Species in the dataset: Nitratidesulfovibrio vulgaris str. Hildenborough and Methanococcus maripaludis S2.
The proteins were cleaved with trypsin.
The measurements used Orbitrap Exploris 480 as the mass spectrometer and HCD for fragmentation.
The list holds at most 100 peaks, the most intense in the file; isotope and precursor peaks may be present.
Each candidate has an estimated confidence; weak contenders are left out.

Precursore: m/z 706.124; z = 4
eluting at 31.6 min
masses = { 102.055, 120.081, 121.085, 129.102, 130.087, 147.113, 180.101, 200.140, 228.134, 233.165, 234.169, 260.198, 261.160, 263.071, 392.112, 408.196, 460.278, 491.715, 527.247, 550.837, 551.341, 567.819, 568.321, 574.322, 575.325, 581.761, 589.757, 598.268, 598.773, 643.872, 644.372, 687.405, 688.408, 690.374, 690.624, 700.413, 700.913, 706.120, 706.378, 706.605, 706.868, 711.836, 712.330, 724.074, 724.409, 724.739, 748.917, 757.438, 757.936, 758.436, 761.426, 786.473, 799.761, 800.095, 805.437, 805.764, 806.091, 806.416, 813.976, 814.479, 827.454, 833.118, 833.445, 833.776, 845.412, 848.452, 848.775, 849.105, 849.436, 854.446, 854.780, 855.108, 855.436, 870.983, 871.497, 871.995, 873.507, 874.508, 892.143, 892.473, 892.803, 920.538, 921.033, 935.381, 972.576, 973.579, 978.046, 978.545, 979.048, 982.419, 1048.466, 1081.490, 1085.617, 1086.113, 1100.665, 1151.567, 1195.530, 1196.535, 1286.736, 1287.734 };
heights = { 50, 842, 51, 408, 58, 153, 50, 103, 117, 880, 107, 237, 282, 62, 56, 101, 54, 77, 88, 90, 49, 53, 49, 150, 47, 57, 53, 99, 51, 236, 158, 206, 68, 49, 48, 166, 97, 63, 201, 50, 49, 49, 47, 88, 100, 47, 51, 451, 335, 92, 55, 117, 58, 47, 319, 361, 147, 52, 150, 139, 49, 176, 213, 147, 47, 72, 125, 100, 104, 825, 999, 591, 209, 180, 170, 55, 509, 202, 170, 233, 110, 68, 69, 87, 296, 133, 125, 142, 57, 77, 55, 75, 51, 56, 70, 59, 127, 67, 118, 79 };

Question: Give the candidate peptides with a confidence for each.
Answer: FLM(+15.99)DESKDVNINIGEKVSVLNAEIK
Probability correct: 99%

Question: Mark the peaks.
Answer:
* 102.055 = imm(E)
* 120.081 = imm(F)
* 121.085 = imm(F) M+1
* 129.102 = y_1-H2O
* 130.087 = y_1-NH3
* 147.113 = y_1
* 200.140 = NI-CO internal
* 228.134 = NI internal
* 233.165 = a_2
* 234.169 = a_2 M+1
* 260.198 = y_2
* 261.160 = b_2
* 263.071 = M(+15.99)D internal
* 392.112 = M(+15.99)DE internal
* 408.196 = b_3
* 460.278 = y_4
* 491.715 = b_8 2+
* 550.837 = y_10 2+
* 551.341 = y_10 2+ M+1
* 574.322 = y_5
* 575.325 = y_5 M+1
* 589.757 = b_10-NH3 2+
* 598.268 = b_10 2+
* 598.773 = b_10 2+ M+1
* 643.872 = y_12 2+
* 644.372 = y_12 2+ M+1
* 687.405 = y_6
* 688.408 = y_6 M+1
* 700.413 = y_13 2+
* 700.913 = y_13 2+ M+1
* 706.120 = p 4+
* 711.836 = b_12 2+
* 724.074 = y_20 3+
* 724.409 = y_20 3+ M+1
* 724.739 = y_20 3+ M+2
* 748.917 = y_14-NH3 2+
* 757.438 = y_14 2+
* 757.936 = y_14 2+ M+1
* 758.436 = y_14 2+ M+2
* 786.473 = y_7
* 805.437 = y_22 3+
* 805.764 = y_22 3+ M+1
* 813.976 = y_15 2+
* 814.479 = y_15 2+ M+1
* 854.446 = y_23 3+
* 854.780 = y_23 3+ M+1
* 855.108 = y_23 3+ M+2
* 855.436 = y_23 3+ M+3
* 873.507 = y_8
* 874.508 = y_8 M+1
* 892.143 = y_24 3+
* 892.473 = y_24 3+ M+1
* 892.803 = y_24 3+ M+2
* 920.538 = y_17 2+
* 921.033 = y_17 2+ M+1
* 972.576 = y_9
* 973.579 = y_9 M+1
* 978.046 = y_18 2+
* 978.545 = y_18 2+ M+1
* 979.048 = y_18 2+ M+2
* 982.419 = b_8
* 1081.490 = b_9
* 1085.617 = y_20 2+
* 1086.113 = y_20 2+ M+1
* 1100.665 = y_10
* 1195.530 = b_10
* 1196.535 = b_10 M+1
* 1286.736 = y_12
* 1287.734 = y_12 M+1

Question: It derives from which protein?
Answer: S-layer protein (slp, Q6M088, Methanococcus maripaludis), residues 452 to 476.